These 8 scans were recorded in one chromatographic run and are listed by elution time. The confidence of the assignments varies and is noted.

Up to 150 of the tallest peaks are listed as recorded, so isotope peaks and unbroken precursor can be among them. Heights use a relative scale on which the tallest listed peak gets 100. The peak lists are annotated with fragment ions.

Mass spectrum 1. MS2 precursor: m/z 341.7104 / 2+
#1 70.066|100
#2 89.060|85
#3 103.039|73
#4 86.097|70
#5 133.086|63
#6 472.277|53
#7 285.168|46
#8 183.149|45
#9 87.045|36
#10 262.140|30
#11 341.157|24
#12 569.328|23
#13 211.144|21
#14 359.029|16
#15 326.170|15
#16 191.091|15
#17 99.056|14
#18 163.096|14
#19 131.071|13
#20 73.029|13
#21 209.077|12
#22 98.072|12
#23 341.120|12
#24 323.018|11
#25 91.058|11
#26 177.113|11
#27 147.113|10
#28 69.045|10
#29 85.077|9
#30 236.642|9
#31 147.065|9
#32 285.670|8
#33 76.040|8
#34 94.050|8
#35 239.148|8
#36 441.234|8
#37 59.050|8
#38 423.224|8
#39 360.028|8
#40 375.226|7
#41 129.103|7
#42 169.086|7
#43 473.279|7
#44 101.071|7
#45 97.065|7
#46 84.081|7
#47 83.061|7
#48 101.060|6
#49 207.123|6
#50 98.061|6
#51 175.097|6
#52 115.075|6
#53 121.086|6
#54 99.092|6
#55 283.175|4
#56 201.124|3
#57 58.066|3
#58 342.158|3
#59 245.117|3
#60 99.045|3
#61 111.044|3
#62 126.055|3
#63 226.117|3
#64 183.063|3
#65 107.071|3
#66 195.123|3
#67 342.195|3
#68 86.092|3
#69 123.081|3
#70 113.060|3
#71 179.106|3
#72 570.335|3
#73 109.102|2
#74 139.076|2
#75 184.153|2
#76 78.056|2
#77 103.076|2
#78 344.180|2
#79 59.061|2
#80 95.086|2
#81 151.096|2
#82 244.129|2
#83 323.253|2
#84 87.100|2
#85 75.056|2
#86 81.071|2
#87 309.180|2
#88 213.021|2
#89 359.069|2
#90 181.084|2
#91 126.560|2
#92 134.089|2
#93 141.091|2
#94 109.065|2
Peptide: no peptide assigned

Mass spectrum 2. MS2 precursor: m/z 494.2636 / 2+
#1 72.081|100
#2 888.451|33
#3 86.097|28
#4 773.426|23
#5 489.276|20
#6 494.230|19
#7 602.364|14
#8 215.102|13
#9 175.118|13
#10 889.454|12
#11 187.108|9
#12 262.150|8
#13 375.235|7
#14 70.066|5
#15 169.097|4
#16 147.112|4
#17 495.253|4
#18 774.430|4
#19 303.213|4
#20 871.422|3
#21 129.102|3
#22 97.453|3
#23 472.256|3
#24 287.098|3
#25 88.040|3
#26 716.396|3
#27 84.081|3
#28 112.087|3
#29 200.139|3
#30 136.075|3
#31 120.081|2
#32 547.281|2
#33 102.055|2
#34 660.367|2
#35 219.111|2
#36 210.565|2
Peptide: unknown

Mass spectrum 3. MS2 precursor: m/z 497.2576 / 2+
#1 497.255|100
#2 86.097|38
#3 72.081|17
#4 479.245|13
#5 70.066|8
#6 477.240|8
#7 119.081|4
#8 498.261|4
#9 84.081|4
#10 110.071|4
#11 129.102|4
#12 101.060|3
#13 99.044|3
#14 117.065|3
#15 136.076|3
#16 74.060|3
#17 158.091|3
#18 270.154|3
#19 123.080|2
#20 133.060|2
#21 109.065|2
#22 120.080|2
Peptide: not identified

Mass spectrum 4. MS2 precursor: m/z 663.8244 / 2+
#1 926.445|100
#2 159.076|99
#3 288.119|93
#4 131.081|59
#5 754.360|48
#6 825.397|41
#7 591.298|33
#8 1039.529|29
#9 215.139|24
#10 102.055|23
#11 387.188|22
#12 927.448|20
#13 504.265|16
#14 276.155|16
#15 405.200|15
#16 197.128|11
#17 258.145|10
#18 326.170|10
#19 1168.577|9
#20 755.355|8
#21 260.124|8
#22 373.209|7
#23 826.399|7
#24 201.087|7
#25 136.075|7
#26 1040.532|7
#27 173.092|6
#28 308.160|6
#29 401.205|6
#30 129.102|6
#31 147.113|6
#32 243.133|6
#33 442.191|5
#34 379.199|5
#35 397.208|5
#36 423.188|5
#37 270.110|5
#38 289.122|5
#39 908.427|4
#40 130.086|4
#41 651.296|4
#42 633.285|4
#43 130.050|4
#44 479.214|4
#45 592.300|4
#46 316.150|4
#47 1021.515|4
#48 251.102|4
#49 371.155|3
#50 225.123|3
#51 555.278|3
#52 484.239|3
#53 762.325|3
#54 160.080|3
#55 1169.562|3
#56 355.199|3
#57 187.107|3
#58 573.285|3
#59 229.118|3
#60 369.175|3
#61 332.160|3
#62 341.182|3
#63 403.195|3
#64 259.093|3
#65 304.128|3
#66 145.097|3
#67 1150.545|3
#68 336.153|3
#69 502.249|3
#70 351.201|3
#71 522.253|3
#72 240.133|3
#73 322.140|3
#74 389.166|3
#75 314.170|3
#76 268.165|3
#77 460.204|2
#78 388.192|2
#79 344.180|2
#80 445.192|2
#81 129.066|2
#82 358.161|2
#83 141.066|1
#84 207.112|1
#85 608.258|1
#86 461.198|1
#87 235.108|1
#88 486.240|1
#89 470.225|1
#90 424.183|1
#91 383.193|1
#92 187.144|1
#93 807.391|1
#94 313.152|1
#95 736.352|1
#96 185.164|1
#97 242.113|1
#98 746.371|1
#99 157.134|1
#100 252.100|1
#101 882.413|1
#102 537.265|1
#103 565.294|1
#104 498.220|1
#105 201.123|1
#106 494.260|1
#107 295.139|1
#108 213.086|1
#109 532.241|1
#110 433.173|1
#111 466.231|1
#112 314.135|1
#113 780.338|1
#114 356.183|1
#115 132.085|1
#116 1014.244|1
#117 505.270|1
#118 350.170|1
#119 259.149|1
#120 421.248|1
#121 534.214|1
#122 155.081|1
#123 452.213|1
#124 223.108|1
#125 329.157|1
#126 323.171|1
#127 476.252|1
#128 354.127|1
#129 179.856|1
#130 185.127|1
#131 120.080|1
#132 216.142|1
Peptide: unknown

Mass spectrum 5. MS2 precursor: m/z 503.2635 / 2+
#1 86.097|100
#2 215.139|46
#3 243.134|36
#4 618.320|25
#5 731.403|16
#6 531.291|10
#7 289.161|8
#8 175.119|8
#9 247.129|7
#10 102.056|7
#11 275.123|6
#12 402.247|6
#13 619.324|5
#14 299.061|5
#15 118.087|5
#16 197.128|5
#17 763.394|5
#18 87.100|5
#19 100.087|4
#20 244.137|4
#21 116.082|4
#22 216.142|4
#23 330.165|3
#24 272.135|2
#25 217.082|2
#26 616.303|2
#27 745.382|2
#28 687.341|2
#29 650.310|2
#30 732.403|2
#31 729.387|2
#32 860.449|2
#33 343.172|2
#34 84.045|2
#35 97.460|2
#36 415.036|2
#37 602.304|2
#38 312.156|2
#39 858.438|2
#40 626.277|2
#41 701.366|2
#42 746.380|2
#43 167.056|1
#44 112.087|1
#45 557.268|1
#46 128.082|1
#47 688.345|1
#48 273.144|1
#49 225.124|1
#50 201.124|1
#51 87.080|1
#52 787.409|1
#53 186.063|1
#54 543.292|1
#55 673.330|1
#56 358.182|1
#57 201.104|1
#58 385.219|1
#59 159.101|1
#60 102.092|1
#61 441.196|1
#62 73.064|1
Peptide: unidentified

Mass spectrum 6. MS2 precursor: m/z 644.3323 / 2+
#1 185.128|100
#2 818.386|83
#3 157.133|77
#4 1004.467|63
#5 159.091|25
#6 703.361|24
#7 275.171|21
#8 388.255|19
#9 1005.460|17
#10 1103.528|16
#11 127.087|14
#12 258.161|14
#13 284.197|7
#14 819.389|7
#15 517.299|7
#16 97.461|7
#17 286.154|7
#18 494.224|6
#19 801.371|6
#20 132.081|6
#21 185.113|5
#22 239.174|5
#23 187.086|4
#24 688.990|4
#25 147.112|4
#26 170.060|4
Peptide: unknown

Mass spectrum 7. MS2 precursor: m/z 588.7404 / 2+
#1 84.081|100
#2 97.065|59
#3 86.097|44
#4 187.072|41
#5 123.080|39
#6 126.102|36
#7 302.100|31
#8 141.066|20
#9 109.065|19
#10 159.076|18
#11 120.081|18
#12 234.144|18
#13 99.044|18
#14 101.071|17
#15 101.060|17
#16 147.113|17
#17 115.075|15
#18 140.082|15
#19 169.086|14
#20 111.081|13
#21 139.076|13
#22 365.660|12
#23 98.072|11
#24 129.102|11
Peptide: no confident match

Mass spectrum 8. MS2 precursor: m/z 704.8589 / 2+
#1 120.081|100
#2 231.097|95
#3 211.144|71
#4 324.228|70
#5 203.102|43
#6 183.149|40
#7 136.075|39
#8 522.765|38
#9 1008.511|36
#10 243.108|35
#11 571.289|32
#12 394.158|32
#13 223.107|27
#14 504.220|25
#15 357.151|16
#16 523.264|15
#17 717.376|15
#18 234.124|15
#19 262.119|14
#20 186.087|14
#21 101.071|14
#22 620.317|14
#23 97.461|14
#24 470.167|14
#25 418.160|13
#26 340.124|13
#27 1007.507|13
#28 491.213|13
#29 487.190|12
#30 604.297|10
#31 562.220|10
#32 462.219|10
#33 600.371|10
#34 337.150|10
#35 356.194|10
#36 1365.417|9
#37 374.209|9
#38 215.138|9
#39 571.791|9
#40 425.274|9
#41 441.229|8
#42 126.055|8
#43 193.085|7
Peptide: no reliable match

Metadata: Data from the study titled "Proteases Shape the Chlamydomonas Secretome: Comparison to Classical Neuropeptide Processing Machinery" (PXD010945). Sample source (organism): Chlamydomonas reinhardtii. Sample conditions: material: soluble secretome of mating gametes; extract: SDS-PAGE gel slice, tryptic digest. The digest was prepared with trypsin. MS/MS acquired on Orbitrap Fusion.